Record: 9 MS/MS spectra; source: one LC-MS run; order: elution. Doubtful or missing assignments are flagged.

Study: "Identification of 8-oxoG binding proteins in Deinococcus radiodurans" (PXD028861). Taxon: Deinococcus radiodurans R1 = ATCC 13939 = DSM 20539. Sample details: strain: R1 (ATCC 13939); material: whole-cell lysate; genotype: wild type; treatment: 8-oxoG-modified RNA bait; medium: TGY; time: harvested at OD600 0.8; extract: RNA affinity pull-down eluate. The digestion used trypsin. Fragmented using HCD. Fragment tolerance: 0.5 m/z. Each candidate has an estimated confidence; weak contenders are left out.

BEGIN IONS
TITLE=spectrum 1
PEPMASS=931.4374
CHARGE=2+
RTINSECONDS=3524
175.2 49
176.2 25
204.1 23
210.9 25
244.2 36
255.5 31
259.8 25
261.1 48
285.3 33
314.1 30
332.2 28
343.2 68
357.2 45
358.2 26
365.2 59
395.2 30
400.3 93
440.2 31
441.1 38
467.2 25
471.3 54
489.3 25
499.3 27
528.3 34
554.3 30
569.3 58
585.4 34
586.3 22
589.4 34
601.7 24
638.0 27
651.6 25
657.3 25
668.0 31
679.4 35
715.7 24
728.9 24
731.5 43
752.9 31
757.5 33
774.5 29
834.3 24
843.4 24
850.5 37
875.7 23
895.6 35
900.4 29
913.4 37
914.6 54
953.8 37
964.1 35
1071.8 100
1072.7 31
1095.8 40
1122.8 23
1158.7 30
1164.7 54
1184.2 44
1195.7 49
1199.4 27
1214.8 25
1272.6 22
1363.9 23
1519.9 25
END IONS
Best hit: DLNGVEYGSGINN(deam)GQPAR
Reliability: very likely
Competing matches: DLNGVEYGSGIN(deam)NGQPAR (long shot)
Same sequence; the site is what is uncertain.
Theoretical neutral mass: 1860.8602 Da
Precursor mass error: +0.0 ppm
Source protein: Outer membrane protein SlpA (slpA, Q9RRB6)
Location: 1138-1155
Interpreted peaks for the first candidate: y1 at 175.2 | y3 or b3 at 343.2 | b4 at 400.3 | y4 at 471.3 | b5 at 499.3 | y5 at 528.3 | y7 at 757.5 | b7-17 at 774.5 | y11 at 1071.8 | y11 iso1 at 1072.7 | y13 at 1363.9 | y15 or b15 at 1519.9

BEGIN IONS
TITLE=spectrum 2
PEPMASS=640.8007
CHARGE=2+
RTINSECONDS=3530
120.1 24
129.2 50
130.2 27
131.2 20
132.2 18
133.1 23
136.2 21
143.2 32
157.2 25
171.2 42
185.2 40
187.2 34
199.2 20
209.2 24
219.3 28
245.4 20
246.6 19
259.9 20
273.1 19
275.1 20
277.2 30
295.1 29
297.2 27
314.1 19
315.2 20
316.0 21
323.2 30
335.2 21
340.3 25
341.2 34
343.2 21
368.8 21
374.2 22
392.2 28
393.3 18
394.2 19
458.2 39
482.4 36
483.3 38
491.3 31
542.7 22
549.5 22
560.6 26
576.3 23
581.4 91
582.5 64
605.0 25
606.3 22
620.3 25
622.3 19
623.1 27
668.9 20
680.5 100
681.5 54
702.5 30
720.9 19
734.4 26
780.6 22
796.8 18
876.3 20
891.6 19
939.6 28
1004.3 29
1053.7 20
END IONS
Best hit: EPGGC(cam)VVVFC(cam)R picked at isotope +1
Reliability: near certain
Competing matches: none close
Theoretical neutral mass: 1278.5849 Da
Source protein: RNA helicase (DR_0335, Q9RXH8)
Location: 285-295
Interpreted peaks: immonium F at 120.1 | y1-18 at 157.2 | a2 at 199.2 | b2-18 at 209.2 | b4-18 at 323.2 | y2 at 335.2 | b4 at 341.2 | y3 at 482.4 | b5-18 at 483.3 | y4 at 581.4 | y5 at 680.5 | y5 iso1 at 681.5 | b8-18 at 780.6 | y7 at 939.6 | y9 at 1053.7

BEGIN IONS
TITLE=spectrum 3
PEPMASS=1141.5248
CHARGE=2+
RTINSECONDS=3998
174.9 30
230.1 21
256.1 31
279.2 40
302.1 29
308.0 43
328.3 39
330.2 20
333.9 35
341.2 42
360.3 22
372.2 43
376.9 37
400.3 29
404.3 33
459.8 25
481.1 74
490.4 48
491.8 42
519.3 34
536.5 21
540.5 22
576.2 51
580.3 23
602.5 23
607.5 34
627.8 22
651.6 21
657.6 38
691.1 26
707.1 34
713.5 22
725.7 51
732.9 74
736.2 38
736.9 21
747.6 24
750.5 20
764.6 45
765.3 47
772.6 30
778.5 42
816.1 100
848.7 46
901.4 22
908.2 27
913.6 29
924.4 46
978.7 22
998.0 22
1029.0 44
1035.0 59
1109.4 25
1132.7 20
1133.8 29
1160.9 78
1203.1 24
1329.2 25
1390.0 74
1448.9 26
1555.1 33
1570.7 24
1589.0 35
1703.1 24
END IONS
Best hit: VIEGFM(ox)AQGGDPQSADTALSDR picked at isotope +1
Reliability: very likely
Competing matches: none close
Theoretical neutral mass: 2280.0328 Da
Source protein: Peptidyl-prolyl cis-trans isomerase, cyclophilin-type (DR_1893, Q9RT72)
Location: 234-255
Interpreted peaks: y3-17 at 360.3 | y4 at 490.4 | b7 at 764.6 | y8 at 848.7 | a10 at 978.7 | y20^2 at 1035.0 | y11 at 1160.9 | y14 at 1390.0 | y16 at 1589.0 | b17-18 at 1703.1

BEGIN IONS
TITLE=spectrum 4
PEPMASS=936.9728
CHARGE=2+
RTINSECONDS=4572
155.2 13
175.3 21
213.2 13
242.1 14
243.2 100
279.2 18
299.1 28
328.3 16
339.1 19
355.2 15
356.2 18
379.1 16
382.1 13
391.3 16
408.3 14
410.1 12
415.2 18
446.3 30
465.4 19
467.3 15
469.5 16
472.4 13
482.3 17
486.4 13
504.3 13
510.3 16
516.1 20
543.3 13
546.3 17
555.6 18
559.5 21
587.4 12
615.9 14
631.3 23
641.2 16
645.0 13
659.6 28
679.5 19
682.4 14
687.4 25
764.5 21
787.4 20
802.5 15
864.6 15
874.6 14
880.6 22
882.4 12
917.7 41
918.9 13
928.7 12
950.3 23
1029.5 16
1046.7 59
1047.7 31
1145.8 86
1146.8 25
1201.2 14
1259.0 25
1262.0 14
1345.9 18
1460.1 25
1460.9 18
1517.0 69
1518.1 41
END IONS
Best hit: GGQIGNSLVEDDQLDLAK picked at isotope +1
Reliability: near certain
Competing matches: none close
Theoretical neutral mass: 1870.9272 Da
Source protein: Phosphoglycerate kinase (pgk, Q9RUP2)
Location: 251-268
Interpreted peaks: b3 at 243.2 | a4 at 328.3 | b4 at 356.2 | y4 at 446.3 | b6-17 at 510.3 | y5 at 559.5 | y6 at 687.4 | y7 at 802.5 | y8 at 917.7 | y9 at 1046.7 | y9 iso1 at 1047.7 | y10 at 1145.8 | y10 iso1 at 1146.8 | y11 at 1259.0 | y12 at 1345.9 | y13 at 1460.1 | y14 at 1517.0 | y14 iso1 at 1518.1

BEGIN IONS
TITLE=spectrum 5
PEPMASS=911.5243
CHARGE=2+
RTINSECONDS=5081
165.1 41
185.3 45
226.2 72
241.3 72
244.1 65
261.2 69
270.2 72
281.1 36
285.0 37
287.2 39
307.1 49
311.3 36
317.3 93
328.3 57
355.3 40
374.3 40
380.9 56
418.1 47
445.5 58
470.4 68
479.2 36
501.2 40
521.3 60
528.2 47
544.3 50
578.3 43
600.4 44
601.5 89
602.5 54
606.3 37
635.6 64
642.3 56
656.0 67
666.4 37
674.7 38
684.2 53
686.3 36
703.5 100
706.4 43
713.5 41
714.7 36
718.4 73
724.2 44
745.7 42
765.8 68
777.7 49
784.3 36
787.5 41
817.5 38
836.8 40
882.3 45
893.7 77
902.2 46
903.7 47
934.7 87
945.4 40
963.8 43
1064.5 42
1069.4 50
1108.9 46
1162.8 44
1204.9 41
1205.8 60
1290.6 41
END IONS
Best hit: LGVFPNVTHAAGLVAINK picked at isotope +1
Reliability: toss-up
Competing matches: none close
Interpreted peaks: y2 at 261.2 | b3 at 270.2 | y3 at 374.3 | y4 at 445.5 | y5 at 544.3 | precursor-18^2 at 902.2

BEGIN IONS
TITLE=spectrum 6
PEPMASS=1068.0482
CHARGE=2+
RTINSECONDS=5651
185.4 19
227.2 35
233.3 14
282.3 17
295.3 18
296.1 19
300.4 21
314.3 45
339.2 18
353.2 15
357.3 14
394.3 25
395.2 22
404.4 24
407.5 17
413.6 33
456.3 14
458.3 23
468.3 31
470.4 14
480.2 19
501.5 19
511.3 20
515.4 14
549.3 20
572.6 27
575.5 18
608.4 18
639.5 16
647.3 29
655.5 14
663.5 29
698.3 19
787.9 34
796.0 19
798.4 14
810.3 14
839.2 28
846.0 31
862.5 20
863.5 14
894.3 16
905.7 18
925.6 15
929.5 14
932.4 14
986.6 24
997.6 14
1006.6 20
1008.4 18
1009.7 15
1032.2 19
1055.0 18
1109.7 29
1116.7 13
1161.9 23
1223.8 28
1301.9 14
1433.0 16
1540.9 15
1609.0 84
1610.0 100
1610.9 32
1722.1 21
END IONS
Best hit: LISVLPSTSETLC(cam)AIGAC(cam)NK picked at isotope +1
Reliability: likely
Competing matches: none close
Interpreted peaks: b2 at 227.2 | b3 at 314.3 | b4 at 413.6 | y5 at 549.3 | y9 at 1006.6 | b10-18 at 1009.7 | b12-18 at 1223.8 | y15 at 1609.0 | y15 iso1 at 1610.0 | y16 at 1722.1

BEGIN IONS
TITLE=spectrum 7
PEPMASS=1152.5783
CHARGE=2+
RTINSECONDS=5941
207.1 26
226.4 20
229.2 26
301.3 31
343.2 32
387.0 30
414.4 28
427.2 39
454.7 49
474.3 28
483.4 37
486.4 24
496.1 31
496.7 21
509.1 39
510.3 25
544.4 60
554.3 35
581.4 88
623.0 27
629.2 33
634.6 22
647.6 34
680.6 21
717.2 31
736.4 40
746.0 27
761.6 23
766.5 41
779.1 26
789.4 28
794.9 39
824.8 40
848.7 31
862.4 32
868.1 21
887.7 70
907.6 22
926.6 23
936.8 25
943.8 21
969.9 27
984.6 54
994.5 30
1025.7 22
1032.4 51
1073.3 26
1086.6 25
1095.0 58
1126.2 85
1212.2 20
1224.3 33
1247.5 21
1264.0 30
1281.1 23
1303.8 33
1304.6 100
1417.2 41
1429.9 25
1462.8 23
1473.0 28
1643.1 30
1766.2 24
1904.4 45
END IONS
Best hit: no reliable match

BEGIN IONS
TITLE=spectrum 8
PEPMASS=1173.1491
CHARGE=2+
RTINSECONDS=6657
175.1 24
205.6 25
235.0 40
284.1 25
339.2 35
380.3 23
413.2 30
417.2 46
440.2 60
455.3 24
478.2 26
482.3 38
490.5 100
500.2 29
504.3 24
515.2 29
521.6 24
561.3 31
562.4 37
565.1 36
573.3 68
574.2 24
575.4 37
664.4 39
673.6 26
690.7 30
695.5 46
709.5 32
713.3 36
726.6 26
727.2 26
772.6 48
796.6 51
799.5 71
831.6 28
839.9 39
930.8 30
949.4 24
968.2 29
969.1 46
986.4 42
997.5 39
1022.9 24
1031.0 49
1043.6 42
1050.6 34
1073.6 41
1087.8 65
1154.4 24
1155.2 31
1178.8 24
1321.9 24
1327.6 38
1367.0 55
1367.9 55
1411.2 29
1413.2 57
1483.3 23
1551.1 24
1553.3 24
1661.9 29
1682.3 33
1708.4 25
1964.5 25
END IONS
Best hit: LGLPGPQEADPALSAQLLGVEIR picked at isotope +1
Reliability: very likely
Competing matches: none close
Theoretical neutral mass: 2343.2798 Da
Source protein: Uncharacterized protein (DR_1201, Q9RV29)
Location: 910-932
Interpreted peaks: y1 at 175.1 | b3 at 284.1 | y3 at 417.2 | y5 at 573.3 | y5 iso1 at 574.2 | y7 at 799.5 | y20^2 at 1031.0 | y21^2 at 1087.8 | y13 at 1367.0 | y13 iso1 at 1367.9

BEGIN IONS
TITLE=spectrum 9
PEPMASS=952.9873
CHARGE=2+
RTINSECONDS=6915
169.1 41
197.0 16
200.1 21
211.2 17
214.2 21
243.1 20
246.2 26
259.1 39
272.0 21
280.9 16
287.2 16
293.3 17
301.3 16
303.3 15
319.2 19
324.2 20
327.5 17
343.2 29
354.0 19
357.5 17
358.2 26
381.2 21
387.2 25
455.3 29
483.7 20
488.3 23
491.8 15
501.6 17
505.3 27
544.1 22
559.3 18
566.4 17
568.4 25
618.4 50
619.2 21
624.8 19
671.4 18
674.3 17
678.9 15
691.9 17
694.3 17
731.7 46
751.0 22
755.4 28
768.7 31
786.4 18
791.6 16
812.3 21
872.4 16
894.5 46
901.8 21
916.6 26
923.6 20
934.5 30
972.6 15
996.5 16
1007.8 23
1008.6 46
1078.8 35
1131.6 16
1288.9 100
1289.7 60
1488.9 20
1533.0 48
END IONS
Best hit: EELEDPLALYLIGSDAR picked at isotope +1
Reliability: near certain
Competing matches: none close
Theoretical neutral mass: 1902.9575 Da
Source protein: ATP-dependent Clp protease, ATP-binding subunit ClpC (DR_1117, Q9RVB2)
Location: 705-721
Interpreted peaks: y2 at 246.2 | b2 at 259.1 | y3-18 at 343.2 | y5-17 at 488.3 | b4 at 501.6 | y5 at 505.3 | y6 at 618.4 | y7 at 731.7 | y8 at 894.5 | y9 at 1007.8 | y10 at 1078.8 | y12 at 1288.9 | y12 iso1 at 1289.7 | y14 at 1533.0